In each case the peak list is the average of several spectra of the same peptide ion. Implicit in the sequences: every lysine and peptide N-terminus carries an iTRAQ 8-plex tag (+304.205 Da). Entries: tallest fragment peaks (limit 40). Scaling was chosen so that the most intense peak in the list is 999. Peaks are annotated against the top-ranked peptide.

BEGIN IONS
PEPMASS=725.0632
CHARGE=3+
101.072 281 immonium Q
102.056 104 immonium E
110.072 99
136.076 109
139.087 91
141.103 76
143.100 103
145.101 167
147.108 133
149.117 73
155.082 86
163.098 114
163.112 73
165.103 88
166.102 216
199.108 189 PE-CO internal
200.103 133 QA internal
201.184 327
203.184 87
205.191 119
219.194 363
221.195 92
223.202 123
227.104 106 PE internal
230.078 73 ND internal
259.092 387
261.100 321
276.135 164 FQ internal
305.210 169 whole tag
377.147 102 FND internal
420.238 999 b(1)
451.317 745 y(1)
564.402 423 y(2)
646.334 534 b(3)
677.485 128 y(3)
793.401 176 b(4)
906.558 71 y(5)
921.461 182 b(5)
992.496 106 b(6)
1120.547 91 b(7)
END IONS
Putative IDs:
1. DPEFQAQFNDLLK (0.99)
Modifications: only the fixed ones
Elemental formula: C85[13C]14H153N23[15N]2O29
Calculated mass: 2172.1676 Da
Share of listed intensity explained: 60%
Taxon: Escherichia coli
Order not fixed by the main ion series: P2-E3, N9-D10

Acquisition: Species: Escherichia coli. Spectra were acquired by HCD fragmentation.